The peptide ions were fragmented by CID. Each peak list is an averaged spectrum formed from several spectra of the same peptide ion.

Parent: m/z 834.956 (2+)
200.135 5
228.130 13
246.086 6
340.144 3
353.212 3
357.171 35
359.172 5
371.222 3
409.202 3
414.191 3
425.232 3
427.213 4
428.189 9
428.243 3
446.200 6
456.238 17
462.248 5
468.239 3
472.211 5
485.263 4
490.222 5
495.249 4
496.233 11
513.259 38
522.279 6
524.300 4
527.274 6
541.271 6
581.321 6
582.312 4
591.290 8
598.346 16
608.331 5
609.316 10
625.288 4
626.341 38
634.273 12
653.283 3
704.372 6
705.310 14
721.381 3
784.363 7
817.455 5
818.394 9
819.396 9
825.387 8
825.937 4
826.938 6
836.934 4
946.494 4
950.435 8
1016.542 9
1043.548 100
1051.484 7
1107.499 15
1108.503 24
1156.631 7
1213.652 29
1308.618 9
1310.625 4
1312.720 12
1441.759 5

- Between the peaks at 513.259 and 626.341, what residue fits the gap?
  Gap of 113.082 observed, consistent with residue mass 113.084 for leucine or isoleucine (L/I).

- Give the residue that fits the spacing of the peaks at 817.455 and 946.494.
  The distance between the peaks is 129.039, which fits the residue mass of glutamate (E), 129.043.

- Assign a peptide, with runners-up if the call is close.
  1) NLEVGIPELLESDIK 99%

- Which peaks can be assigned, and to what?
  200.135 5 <a2>
228.130 13 <b2>
246.086 6 <?>
340.144 3 <b3-NH3>
353.212 3 <?>
357.171 35 <b3>
359.172 5 <?>
371.222 3 <?>
409.202 3 <?>
414.191 3 <?>
425.232 3 <?>
427.213 4 <?>
428.189 9 <?>
428.243 3 <a4>
446.200 6 <?>
456.238 17 <b4>
462.248 5 <y4>
468.239 3 <?>
472.211 5 <?>
485.263 4 <a5>
490.222 5 <?>
495.249 4 <b5-H2O>
496.233 11 <b5-NH3>
513.259 38 <b5>
522.279 6 <y9++>
524.300 4 <?>
527.274 6 <?>
541.271 6 <?>
581.321 6 <?>
582.312 4 <int PELLE>
591.290 8 <y5>
598.346 16 <a6>
608.331 5 <b6-H2O>
609.316 10 <b6-NH3>
625.288 4 <?>
626.341 38 <b6>
634.273 12 <?>
653.283 3 <?>
704.372 6 <y6>
705.310 14 <?>
721.381 3 <y13++>
784.363 7 <?>
817.455 5 <y7>
818.394 9 <?>
819.396 9 <?>
825.387 8 <?>
825.937 4 <p-H2O++>
826.938 6 <?>
836.934 4 <?>
946.494 4 <y8>
950.435 8 <?>
1016.542 9 <?>
1043.548 100 <y9>
1051.484 7 <?>
1107.499 15 <?>
1108.503 24 <?>
1156.631 7 <y10>
1213.652 29 <y11>
1308.618 9 <?>
1310.625 4 <?>
1312.720 12 <y12>
1441.759 5 <y13>

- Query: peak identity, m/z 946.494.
  Peak at m/z 946.494, assigned y8: the last 8 residues (ELLESDIK), charge 1+.

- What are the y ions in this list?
  y4, y5, y6, y7, y8, y9, y10, y11, y12 and y13.

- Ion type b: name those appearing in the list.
  b2, b3, b4, b5 and b6.